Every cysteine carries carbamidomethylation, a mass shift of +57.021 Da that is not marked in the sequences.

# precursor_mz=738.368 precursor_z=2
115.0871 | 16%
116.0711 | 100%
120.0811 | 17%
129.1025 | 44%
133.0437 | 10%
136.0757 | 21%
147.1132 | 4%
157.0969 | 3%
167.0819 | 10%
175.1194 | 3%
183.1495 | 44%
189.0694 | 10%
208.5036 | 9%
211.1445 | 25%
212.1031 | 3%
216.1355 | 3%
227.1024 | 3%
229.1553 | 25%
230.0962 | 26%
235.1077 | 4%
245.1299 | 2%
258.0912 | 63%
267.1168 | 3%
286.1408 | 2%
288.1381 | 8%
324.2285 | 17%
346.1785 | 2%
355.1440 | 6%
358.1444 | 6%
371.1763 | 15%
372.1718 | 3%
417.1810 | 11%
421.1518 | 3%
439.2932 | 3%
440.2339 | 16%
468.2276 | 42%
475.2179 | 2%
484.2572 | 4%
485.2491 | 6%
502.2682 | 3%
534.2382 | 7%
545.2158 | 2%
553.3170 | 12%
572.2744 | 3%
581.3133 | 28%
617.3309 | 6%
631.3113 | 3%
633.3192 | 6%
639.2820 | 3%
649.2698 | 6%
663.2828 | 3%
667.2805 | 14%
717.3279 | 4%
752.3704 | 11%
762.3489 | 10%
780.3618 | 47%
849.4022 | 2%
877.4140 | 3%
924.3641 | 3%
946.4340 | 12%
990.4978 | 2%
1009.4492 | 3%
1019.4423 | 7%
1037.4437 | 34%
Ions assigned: 116.0711 is y1; 229.1553 is y2; 439.2932 is y4; 189.0694 is b2; 288.1381 is b3; 417.1810 is b4; 667.2805 is b6; 780.3618 is b7; 877.4140 is b8; 1037.4437 is b9; 211.1445 is y2-H2O; 324.2285 is y3-H2O; 649.2698 is b6-H2O; 762.3489 is b7-H2O; 1019.4423 is b9-H2O; 639.2820 is a6; 752.3704 is a7; 1009.4492 is a9; 286.1408 is GVE internal; 355.1440 is PCP internal; 371.1763 is LPC internal; 468.2276 is LPCP internal; 484.2572 is CPLL internal; 534.2382 is YLPC internal; 581.3133 is PCPLL internal; 133.0437 is Imm-C(cam); 136.0757 is Imm-Y
Likeliest peptide: MGVESYLPCPLLP, probability 0.99
Modifications: only the fixed ones
Calculated mass: 1474.7200 Da
Share of listed intensity explained: 57%
Bonds covered: 9 of 12
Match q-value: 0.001
From protein: Prolyl hydroxylase EGLN2 (EGLN2, Q96KS0)
Protein positions: 34-46
Measured neutral mass: 1474.721 Da
Residues the ladder does not order: M1-G2, S5-Y6, P10-L11

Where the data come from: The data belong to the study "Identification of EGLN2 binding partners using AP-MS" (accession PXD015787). Sample origin: Homo sapiens. The study seeks substrates of the prolyl hydroxylase EglN2 in triple negative breast cancer by trapping enzyme-substrate complexes with DMOG (plus hypoxia) treatment. GST-control or GST-EglN2 pull-downs from HIF-1α-depleted breast cancer cells, under normoxia or hypoxia + DMOG, were analysed by LC-MS/MS to find binding partners. Conditions of this sample: material: cell lysate GST pull-down; extract: GST affinity purification, tryptic peptides. Enzymatic digestion was performed using trypsin. For these measurements the instrument was Q Exactive and fragmentation was done by HCD.